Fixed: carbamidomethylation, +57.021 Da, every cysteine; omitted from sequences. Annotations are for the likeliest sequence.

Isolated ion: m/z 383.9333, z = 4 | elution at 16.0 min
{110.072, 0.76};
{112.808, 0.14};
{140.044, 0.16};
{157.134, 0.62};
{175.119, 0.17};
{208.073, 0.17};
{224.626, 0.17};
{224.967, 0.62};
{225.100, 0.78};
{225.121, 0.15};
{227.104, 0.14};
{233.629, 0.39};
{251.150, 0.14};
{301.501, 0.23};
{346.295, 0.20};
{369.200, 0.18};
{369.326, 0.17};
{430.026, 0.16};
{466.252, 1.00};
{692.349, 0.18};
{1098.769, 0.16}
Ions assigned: y1 +R 175.119; y3 +HG 369.200; y4 +P 466.252; y4++ 233.629; y6 +PE 692.349; a2 157.134; internal SH 225.100; internal PE 227.104; imm(H) 110.072
Potential peptides:
1. AISHSEESPEPHGR	probable
Modifications: none
Formula: C63H97N21O24
Explained intensity: 63%
Residues the ladder does not order: A1-S8, P9-E10, H12-G13

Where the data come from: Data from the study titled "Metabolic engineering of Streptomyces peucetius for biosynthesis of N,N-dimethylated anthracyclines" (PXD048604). Sample origin: Streptomyces peucetius subsp. caesius. Enzymatic digestion was performed using trypsin. Mass spectrometer: Q Exactive HF. Fragmentation method: HCD.